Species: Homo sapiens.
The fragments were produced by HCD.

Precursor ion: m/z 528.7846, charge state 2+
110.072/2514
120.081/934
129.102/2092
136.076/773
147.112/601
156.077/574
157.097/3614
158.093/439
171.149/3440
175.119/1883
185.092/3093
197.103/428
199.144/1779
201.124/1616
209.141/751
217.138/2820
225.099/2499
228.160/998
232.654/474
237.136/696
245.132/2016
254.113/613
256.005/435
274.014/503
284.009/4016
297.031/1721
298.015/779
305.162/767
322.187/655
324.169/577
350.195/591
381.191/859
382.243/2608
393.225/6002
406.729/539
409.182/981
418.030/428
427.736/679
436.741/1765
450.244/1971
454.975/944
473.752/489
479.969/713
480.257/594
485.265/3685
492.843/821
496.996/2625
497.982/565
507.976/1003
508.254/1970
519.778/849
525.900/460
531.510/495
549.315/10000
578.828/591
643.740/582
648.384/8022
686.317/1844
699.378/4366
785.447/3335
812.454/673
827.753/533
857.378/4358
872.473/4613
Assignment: SPSHVVQFR (very high, 99%)
Mods: none
Calculated monoisotopic mass: 1055.5512 Da
Precursor error: +3.2 ppm
Matched intensity: 61%
Cleavages seen: 8 of 8
Protein match: Polynucleotide 5'-hydroxyl-kinase NOL9 (NOL9, Q5SY16)
Residues: 427-435
Taxon: Homo sapiens
Explained peaks: 549.315 y(4) | 648.384 y(5) | 393.225 y(6)^2+ | 872.473 y(7) | 485.265 y(8)^2+ | 157.097 a(2) | 171.149 int VV-CO | 785.447 y(6) | 185.092 b(2) | 110.072 imm(H) | 225.099 int SH | 450.244 y(3) | 508.254 b(5) | 175.119 y(1) | 199.144 int VV | 436.741 y(7)^2+ | 409.182 b(4) | 120.081 imm(F) | 381.191 a(4) | 519.778 prec-H2O^2+ | 305.162 y(2)-NH3 | 209.141 int HV-CO | 237.136 int HV | 427.736 y(7)-H2O^2+ | 322.187 y(2) | 254.113 b(3)-H2O | 480.257 a(5) | 324.169 int SHV | 158.093 y(1)-NH3 | 197.103 int SH-CO